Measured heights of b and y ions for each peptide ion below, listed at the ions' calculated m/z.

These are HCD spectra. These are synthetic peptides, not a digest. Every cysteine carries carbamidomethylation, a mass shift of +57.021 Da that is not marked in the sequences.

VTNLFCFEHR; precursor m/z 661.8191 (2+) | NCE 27
175.119	1400 "y1"
201.123	1801 "b2"
312.178	2000 "y2"
315.166	3799 "b3"
428.250	1899 "b4"
441.220	1000 "y3"
448.198	700 "y6^2+"
504.740	900 "y7^2+"
561.761	4900 "y8^2+"
575.319	600 "b5"
588.289	1899 "y4"
612.285	5400 "y9^2+"
735.349	200 "b6"
748.320	6401 "y5"
895.388	10000 "y6"
1008.472	2800 "y7"
1011.460	100 "b8"
1122.515	3601 "y8"
1148.519	400 "b9"
1223.563	500 "y9"

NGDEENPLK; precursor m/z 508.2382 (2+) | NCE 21
147.113	5498 "y1"
172.072	7700 "b2"
260.197	1000 "y2"
287.099	3999 "b3"
357.250	9199 "y3"
365.193	500 "y6^2+"
416.141	1899 "b4"
422.706	400 "y7^2+"
451.217	2000 "y8^2+"
471.293	5298 "y4"
545.184	1200 "b5"
600.335	6602 "y5"
659.227	1400 "b6"
729.378	10000 "y6"
756.279	400 "b7"
844.405	9302 "y7"
869.364	1801 "b8"
901.426	7900 "y8"

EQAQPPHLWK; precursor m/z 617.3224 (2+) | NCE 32
147.113	500 "y1"
258.108	1400 "b2"
329.146	600 "b3"
333.192	800 "y2"
389.224	500 "y6^2+"
446.276	400 "y3"
457.204	200 "b4"
583.335	800 "y4"
680.388	1000 "y5"
777.441	10000 "y6"
901.453	200 "b8"
905.499	200 "y7"
976.536	1600 "y8"
1087.532	200 "b9"

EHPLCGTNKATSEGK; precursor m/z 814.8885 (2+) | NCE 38
147.113	500 "y1"
204.134	2300 "y2"
267.109	10000 "b2"
333.177	400 "y3"
364.162	500 "b3"
420.209	1200 "y4"
477.246	400 "b4"
521.257	1500 "y5"
576.769	1400 "y11^2+"
592.294	1200 "y6"
681.838	2400 "y13^2+"
720.389	500 "y7"
834.432	300 "y8"
935.479	300 "y9"
992.501	1700 "y10"
1152.531	1700 "y11"
1265.615	400 "y12"
1362.668	2800 "y13"

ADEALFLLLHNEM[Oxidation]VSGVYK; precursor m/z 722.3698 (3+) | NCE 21
147.113	100 "y1"
187.071	3000 "b2"
310.176	400 "y2"
316.114	2800 "b3"
387.151	3401 "b4"
466.266	200 "y4"
500.235	3101 "b5"
521.747	300 "y9^2+"
553.298	500 "y5"
562.311	100 "b10^2+"
590.277	2300 "y10^2+"
646.819	2800 "y11^2+"
647.304	2700 "b6"
652.366	300 "y6"
683.854	300 "b12^2+"
703.361	3501 "y12^2+"
757.371	300 "b13^2+"
759.903	4500 "y13^2+"
760.388	4099 "b7"
799.402	400 "y7"
833.437	10000 "y14^2+"
873.472	500 "b8"
889.979	4600 "y15^2+"
925.498	2500 "y16^2+"
928.444	100 "y8"
986.556	200 "b9"
990.019	1700 "y17^2+"
1042.487	200 "y9"
1047.532	400 "y18^2+"

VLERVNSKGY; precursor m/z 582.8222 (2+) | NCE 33
182.081	6152 "y1"
213.160	3516 "b2"
239.103	5713 "y2"
356.211	330 "b6^2+"
367.198	2527 "y3"
412.225	879 "y7^2+"
454.230	1208 "y4"
463.775	1868 "b8^2+"
476.746	549 "y8^2+"
492.285	10000 "b9^2+"
498.303	3516 "b4"
533.288	2747 "y9^2+"
568.273	330 "y5"
597.372	1428 "b5"
711.415	7471 "b6"
798.447	8901 "b7"
823.442	879 "y7"
926.542	7583 "b8"
952.485	5386 "y8"
983.563	549 "b9"
1065.569	2527 "y9"

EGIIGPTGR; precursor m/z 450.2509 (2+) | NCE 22
187.071	1100 "b2"
215.624	300 "y4^2+"
232.140	200 "y2"
300.155	2700 "b3"
300.677	1300 "y6^2+"
357.219	300 "y7^2+"
413.239	500 "b4"
430.241	2800 "y4"
470.261	300 "b5"
487.262	10000 "y5"
600.346	4600 "y6"
713.430	100 "y7"